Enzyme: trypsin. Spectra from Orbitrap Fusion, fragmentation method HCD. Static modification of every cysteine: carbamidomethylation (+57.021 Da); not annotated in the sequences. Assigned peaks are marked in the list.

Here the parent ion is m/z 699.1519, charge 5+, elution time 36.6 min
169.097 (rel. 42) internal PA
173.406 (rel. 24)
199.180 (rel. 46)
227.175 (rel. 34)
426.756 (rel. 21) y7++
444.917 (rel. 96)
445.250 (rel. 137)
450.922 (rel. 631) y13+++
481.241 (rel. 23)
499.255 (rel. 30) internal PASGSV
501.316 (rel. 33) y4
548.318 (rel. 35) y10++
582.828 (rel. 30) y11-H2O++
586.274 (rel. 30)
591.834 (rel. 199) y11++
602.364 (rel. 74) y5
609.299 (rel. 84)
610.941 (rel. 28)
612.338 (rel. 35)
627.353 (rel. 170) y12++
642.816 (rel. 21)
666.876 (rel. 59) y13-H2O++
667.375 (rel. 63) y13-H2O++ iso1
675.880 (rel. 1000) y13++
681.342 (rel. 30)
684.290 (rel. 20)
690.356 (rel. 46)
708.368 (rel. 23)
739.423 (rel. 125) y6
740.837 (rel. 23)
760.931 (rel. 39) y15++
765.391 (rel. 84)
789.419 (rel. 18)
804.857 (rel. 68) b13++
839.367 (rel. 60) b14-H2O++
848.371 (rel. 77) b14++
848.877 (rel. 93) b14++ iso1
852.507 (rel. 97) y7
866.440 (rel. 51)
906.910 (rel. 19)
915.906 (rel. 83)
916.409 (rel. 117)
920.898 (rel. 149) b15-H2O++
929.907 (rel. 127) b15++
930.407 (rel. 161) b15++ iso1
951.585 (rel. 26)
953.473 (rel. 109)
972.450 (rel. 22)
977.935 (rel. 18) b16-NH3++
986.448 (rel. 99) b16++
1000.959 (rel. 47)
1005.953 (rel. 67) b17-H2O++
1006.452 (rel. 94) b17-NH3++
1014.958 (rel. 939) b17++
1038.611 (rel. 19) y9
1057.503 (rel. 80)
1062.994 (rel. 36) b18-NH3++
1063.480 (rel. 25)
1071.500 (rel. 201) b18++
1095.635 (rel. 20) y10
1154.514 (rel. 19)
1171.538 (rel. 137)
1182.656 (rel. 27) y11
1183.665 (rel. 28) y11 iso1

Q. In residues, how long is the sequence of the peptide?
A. 31 residues.

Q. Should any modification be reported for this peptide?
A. No reportable modification.

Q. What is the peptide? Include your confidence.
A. VGTFCFNHHEHLESYLGIPASGSVIHTLNVR - very strong

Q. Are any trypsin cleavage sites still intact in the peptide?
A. Zero.

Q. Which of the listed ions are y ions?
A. y4, y5, y6, y7, y9, y10, y11, y12, y13 and y15.